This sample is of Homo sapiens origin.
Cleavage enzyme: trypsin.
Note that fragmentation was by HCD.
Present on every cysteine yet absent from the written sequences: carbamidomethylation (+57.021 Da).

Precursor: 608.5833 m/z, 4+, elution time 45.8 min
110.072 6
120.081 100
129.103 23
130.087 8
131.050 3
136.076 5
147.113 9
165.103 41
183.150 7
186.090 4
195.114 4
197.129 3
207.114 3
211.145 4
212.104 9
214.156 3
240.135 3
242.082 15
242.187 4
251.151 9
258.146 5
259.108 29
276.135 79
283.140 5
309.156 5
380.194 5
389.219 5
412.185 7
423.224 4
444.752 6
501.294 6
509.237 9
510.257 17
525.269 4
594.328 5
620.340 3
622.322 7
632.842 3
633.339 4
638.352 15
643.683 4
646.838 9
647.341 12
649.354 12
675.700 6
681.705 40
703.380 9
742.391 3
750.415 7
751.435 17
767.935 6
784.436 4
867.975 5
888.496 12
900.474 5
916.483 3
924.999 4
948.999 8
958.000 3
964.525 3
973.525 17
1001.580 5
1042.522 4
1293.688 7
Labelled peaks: 110.072 is imm H, 120.081 is imm F, 129.103 is y1-H2O, 130.087 is y1-NH3, 136.076 is imm Y, 147.113 is y1, 183.150 is internal-IP-CO, 195.114 is internal-PP, 211.145 is internal-IP, 212.104 is internal-PN, 242.187 is internal-LK, 251.151 is y6 3+, 258.146 is y2-H2O, 259.108 is b2-NH3, 276.135 is b2, 283.140 is internal-PNA, 309.156 is internal-PPN, 380.194 is internal-ELH, 389.219 is b3, 412.185 is internal-PNAE, 423.224 is y3, 444.752 is y7 2+, 501.294 is y8 2+, 509.237 is internal-PPNAE, 510.257 is y4, 525.269 is internal-PNAEL, 620.340 is y5-H2O, 622.322 is internal-PPNAEL, 638.352 is y5, 647.341 is y10 2+, 649.354 is y16 3+, 681.705 is y17 3+, 751.435 is y6, 767.935 is y12 2+, 867.975 is y14 2+, 888.496 is y7, 916.483 is y15-NH3 2+, 924.999 is y15 2+, 964.525 is y16-H2O 2+, 973.525 is y16 2+, 1001.580 is y8, 1293.688 is y10
Putative peptide: FQIPPNAELKYELHLKSFEK
Probability: 0.99
Modified residues: none | Formula: C115H175N27O31 | Explained intensity: 78% | Cleavages seen: 14 of 19 | Protein match: Peptidyl-prolyl cis-trans isomerase FKBP4 (FKBP4, Q02790) | Location: 235-254 | Protein's organism: Homo sapiens | Observed mass: 2430.304 Da